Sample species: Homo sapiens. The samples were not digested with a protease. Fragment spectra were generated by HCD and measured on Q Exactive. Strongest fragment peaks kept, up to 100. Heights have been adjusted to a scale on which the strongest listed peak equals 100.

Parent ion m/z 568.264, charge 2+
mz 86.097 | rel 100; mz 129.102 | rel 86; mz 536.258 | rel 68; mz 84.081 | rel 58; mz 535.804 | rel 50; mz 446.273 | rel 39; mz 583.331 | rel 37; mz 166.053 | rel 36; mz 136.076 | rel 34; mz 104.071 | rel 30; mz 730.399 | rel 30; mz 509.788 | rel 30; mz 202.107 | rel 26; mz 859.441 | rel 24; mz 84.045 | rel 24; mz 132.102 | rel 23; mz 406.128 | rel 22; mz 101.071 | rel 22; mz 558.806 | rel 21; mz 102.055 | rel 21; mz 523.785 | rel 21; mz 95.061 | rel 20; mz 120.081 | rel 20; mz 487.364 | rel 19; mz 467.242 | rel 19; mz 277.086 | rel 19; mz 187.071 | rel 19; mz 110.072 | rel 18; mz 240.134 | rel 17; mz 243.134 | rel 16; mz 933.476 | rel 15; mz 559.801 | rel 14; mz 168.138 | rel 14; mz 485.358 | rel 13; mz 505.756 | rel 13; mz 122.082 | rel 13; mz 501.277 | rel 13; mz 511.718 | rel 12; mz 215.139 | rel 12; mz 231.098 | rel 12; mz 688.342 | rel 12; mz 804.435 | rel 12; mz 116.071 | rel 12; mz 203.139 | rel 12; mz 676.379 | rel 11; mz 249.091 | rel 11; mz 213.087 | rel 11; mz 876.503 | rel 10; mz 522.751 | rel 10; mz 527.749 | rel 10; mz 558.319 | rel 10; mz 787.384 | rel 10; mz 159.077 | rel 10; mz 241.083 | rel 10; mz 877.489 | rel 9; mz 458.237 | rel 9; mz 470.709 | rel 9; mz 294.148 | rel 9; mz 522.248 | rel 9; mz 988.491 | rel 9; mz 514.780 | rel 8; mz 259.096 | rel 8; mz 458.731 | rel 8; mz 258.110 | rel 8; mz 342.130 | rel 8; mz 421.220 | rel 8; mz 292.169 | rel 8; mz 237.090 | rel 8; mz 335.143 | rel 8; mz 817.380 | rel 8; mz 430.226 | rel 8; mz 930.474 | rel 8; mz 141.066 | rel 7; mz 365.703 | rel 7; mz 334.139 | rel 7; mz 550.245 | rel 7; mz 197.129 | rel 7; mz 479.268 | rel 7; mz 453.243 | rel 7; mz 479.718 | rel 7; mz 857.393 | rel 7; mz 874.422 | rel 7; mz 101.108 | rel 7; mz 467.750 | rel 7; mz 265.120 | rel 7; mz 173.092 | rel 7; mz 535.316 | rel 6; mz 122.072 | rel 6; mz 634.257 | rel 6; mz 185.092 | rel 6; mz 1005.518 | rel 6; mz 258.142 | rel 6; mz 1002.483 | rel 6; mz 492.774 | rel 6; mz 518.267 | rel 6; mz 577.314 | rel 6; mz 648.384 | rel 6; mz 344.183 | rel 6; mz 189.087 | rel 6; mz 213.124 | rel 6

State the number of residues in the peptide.
The peptide is 9 residues long.

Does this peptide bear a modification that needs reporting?
Yes, this peptide has oxidation on M1.

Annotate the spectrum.
132.10 y1 | 446.27 y4 | 583.33 y5 | 292.17 y5 2+ | 730.40 y6 | 365.70 y6 2+ | 859.44 y7 | 430.23 y7 2+ | 988.49 y8 | 277.09 b2 | 406.13 b3 | 215.14 y2-H2O | 421.22 y7-H2O 2+ | 213.09 b2-CH4SO | 342.13 b3-CH4SO | 249.09 a2 | 84.05 Imm-E-H2O | 86.10 Imm-L/I | 102.06 Imm-E | 110.07 Imm-H | 120.08 Imm-F

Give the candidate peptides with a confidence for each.
1. M(+15.99)EEFHGRTL (confidence 99%)

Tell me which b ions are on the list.
b2 and b3.

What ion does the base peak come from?
The m/z 86.097 peak is Imm-L/I, meaning the immonium ion of leucine or isoleucine.

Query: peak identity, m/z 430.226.
The ion at m/z 430.226 is y7 2+, corresponding to the last 7 residues (EFHGRTL), charge 2+.